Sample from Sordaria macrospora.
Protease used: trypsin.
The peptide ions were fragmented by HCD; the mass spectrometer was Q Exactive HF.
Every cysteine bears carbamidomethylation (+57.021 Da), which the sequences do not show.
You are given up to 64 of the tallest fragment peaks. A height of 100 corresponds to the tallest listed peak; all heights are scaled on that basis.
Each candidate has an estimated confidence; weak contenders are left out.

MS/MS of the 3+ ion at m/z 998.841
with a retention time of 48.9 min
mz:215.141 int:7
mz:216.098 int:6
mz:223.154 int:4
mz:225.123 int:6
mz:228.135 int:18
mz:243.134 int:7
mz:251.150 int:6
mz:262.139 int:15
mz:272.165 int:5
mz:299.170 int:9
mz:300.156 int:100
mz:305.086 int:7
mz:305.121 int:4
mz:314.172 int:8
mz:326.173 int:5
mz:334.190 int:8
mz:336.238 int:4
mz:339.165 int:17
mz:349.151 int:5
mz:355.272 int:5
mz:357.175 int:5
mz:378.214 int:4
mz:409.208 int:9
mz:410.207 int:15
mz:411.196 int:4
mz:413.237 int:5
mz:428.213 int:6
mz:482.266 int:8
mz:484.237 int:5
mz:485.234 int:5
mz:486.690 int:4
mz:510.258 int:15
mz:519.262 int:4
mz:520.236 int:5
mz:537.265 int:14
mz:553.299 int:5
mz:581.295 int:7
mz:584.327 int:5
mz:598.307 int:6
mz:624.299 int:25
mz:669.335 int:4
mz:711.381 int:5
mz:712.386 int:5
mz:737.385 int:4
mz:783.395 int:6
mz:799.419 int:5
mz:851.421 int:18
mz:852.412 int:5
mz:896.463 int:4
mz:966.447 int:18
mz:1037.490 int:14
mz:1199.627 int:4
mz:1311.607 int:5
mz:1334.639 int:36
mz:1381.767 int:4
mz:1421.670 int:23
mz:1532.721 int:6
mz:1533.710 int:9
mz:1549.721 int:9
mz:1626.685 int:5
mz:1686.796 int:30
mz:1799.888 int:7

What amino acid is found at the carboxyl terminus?
K = lysine.

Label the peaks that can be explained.
| m/z | ion |
|---|---|
| 300.156 | b3 |
| 1334.639 | y12 |
| 1686.796 | y15 |
| 624.299 | y5 |
| 1421.670 | y13 |
| 851.421 | y7 |
| 966.447 | y8 |
| 228.135 | int LN |
| 339.165 | int ELN-H2O |
| 510.258 | b5-NH3 |
| 262.139 | y2 |
| 1037.490 | y9 |
| 537.265 | y4 |
| 299.170 | int LNA |
| 409.208 | y3 |
| 1549.721 | y14 |
| 314.172 | int AEL |
| 581.295 | b6-NH3 |
| 243.134 | int EL |
| 1799.888 | y16 |
| 428.213 | int AELN |
| 598.307 | b11²⁺ |
| 225.123 | int EL-H2O |
| 1532.721 | y14-NH3 |
| 216.098 | int QS |
| 251.150 | int HI |
| 712.386 | int PVHIHQ |
| 349.151 | int NAY |
| 520.236 | y4-NH3 |
| 484.237 | int PSLAD |
| 272.165 | a3 |
| 357.175 | int ELN |
| 413.237 | b4 |
| 584.327 | int PVHIH |
| 737.385 | y6 |
| 223.154 | int HI-CO |
| 519.262 | y4-H2O |

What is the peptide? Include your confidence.
VAELNAYTPVHIHQSPSLADNLSQFDK
Probability correct: 0.99

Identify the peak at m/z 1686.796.
The identity of the m/z 1686.796 peak is y15: the last 15 residues (HQSPSLADNLSQFDK), charge 1+.

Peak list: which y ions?
y2, y3, y4, y5, y6, y7, y8, y9, y12, y13, y14, y15 and y16.

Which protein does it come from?
Ubiquitin-activating enzyme E1 1 (SMACR_01774, A0A8S9A3E3), residues 113 to 139 (other genes whose proteins hold it: 1).